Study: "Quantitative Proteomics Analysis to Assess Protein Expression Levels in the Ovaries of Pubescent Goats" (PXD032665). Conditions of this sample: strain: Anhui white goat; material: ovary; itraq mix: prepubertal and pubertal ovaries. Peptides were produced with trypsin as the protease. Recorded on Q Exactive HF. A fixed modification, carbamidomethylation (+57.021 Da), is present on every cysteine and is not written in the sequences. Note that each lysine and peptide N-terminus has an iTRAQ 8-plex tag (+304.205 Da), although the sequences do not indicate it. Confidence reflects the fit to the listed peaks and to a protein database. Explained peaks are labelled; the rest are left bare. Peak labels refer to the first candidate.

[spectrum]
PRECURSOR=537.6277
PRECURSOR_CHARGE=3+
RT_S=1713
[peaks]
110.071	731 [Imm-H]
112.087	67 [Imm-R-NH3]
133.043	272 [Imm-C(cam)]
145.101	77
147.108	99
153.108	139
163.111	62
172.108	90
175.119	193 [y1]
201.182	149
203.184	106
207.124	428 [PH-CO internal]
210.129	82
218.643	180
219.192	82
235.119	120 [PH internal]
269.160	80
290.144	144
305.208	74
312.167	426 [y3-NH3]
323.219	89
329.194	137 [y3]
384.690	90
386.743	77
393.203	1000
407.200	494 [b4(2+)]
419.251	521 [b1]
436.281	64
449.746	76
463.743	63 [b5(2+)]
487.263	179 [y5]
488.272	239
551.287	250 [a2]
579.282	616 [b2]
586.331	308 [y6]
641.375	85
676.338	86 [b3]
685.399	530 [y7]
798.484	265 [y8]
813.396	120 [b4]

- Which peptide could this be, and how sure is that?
  1. NCPHIVVGTPGR [0.99]

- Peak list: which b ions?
  b1, b2, b3, b4 and b5.

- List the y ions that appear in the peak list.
  y1, y3, y5, y6, y7 and y8.